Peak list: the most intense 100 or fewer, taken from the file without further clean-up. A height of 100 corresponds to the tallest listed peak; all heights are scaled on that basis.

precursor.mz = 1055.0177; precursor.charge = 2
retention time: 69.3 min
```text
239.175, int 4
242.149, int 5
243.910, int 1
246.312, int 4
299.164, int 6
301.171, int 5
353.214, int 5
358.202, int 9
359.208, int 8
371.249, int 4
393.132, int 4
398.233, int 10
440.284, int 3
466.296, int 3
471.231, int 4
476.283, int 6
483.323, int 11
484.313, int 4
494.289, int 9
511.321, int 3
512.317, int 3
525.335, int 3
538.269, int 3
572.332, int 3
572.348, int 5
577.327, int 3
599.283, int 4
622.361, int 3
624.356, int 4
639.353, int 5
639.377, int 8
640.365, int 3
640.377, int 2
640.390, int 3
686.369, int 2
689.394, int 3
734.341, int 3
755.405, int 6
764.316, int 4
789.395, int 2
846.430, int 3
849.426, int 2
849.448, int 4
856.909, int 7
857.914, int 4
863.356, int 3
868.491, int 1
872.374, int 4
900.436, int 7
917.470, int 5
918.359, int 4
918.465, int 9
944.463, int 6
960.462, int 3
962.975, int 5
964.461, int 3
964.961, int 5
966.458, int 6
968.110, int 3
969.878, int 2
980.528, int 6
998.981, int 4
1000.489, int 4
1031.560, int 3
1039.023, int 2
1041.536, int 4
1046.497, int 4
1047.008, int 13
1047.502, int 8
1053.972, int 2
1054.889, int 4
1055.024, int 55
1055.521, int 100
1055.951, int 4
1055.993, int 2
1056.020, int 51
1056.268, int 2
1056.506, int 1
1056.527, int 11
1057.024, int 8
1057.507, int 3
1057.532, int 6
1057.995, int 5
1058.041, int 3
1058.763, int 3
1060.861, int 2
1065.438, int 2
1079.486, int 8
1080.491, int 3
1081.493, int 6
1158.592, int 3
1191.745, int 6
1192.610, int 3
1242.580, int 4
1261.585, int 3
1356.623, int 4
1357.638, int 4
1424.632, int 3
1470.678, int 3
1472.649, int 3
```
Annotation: 358.202 (y3 +NPK), 572.348 (y5 +LT), 686.369 (y6 +N), 849.448 (y7 +Y), 964.461 (y8 +D), 1079.486 (y9 +D), 1470.678 (y12 +DYL), 962.975 (y16^2+), 299.164 (b3 +IAN), 398.233 (b4 +V), 511.321 (b5 +L), 639.377 (b6 +Q), 917.470 (b8 +DY), 494.289 (b5-17), 622.361 (b6-17), 900.436 (b8-17), 1242.580 (b11-18), 483.323 (a5), 1046.497 (precursor-17^2+), 1055.024 (precursor^2+), 640.377 (b6 isotope), 1055.521 (precursor^2+ isotope), 1056.020 (precursor^2+ 2nd isotope), 1056.527 (precursor^2+ 3rd isotope), 1080.491 (y9 isotope)
Best candidate: IANVLQDYLDDYNLTNPK
Confidence: near certain, 99%
Modifications: none | Formula: C94H145N23O32 | Calculated mass: 2108.0426 Da | Precursor mass error: -10.3 ppm | Intensity explained: 53% | Bond coverage: 12 of 17 | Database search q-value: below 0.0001 | Neutral mass: 2108.021 Da

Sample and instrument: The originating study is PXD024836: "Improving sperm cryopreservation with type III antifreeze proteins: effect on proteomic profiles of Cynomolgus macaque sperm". Sample conditions: organism: Macaca fascicularis; material: sperm. Protease for the digest: trypsin. The instrument was timsTOF Pro.